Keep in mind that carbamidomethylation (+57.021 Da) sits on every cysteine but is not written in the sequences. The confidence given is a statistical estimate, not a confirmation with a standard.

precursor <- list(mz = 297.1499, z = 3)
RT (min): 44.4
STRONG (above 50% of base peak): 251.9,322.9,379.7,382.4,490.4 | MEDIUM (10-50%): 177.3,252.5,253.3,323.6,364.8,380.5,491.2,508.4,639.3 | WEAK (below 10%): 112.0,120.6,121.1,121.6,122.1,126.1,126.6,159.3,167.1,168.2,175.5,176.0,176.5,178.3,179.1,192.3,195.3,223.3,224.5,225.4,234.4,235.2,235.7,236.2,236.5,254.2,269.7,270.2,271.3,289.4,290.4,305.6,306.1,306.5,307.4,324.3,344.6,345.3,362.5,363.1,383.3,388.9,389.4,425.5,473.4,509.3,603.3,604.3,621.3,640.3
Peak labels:
- 223.3: a2
- 382.4: b3
- 383.3: b3 M+1
- 508.4: y4
- 509.3: y4 M+1
- 639.3: y5
- 640.3: y5 M+1
Assignment: LHMEGFR
Certainty: high, 90%
PTMs: none
Chemical formula: C39H60N12O10S
Error: +0.3 ppm
Bond coverage: 2 of 6
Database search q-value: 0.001
Organism: Homo sapiens
Observed mass: 888.428 Da
Order not fixed by the main ion series: L1-H2, E4-R7

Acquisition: Taxon: Homo sapiens. The sample was digested using trypsin. The peptide ions were fragmented by HCD; the mass spectrometer was Orbitrap Fusion Lumos. MS2 resolution: low (0.5 m/z tolerance).